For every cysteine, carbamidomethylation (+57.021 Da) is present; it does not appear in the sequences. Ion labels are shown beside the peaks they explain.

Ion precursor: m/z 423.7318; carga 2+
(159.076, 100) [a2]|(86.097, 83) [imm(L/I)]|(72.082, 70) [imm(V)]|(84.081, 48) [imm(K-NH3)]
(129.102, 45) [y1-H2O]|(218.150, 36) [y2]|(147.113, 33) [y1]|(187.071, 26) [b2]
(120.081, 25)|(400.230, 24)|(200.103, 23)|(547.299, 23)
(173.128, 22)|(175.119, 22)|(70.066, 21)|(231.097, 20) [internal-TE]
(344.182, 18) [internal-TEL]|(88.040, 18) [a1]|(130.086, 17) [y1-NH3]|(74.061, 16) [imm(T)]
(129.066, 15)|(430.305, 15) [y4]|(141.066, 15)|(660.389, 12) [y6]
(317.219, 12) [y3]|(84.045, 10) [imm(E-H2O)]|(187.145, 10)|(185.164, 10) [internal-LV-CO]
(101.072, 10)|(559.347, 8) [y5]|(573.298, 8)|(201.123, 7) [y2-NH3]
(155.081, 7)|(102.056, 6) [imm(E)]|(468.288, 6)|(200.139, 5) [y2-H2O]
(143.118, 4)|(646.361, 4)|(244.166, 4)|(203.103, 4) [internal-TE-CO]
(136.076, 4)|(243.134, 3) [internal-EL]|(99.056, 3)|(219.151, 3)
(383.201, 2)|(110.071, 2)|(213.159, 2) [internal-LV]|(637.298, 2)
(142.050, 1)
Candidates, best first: {"DATELVAK": "almost certain"}
Monoisotopic mass: 845.4494 Da | Mass error: -0.5 ppm | Intensity explained: 71% | Bond coverage: 6 of 7 | Observed mass: 845.449 Da | Order taken from the database: D1-A2

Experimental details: The sample was obtained from Arabidopsis thaliana. Sample conditions: strain: Col-0; material: roots; treatment: naphthyl acetic acid; dose: 5 µM; time: 3 days after treatment (17 days growth); medium: 0.3x Murashige and Skoog, 1% sucrose, liquid; extract: anti-GFP co-immunoprecipitation of crosslinked microsomes. Digestion was done with trypsin. Source instrument: Q Exactive.